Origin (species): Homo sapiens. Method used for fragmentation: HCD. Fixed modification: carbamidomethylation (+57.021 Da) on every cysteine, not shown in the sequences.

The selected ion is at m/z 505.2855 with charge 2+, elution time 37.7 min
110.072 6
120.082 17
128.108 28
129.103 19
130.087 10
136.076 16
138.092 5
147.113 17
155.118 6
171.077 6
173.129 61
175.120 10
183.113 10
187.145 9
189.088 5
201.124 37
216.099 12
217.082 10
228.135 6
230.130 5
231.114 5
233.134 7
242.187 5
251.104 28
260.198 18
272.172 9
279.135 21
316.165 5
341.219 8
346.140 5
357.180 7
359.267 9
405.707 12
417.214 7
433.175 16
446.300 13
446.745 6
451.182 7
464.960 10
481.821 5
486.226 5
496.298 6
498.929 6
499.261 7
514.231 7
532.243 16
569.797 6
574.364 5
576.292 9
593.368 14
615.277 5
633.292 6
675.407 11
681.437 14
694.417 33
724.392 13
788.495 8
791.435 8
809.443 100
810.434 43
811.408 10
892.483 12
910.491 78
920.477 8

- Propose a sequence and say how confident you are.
  VTDTFSVIK
Est. probability: 0.99
Alternative assignments: -

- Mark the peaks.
  147.113 y1, 260.198 y2, 359.267 y3, 446.300 y4, 593.368 y5, 694.417 y6, 809.443 y7, 910.491 y8, 201.124 b2, 129.103 y1-H2O, 130.087 y1-NH3, 242.187 y2-H2O, 791.435 y7-H2O, 892.483 y8-H2O, 446.745 y8-H2O^2, 183.113 b2-H2O, 633.292 b6-H2O, 173.129 a2, 189.088 internal-TD-CO, 217.082 internal-TD, 451.182 internal-DTFS, 120.082 F immonium

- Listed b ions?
  b2.

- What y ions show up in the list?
  y1, y2, y3, y4, y5, y6, y7 and y8.

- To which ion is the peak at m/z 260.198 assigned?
  m/z 260.198, ion y2, the last 2 residues (IK), charge 1+.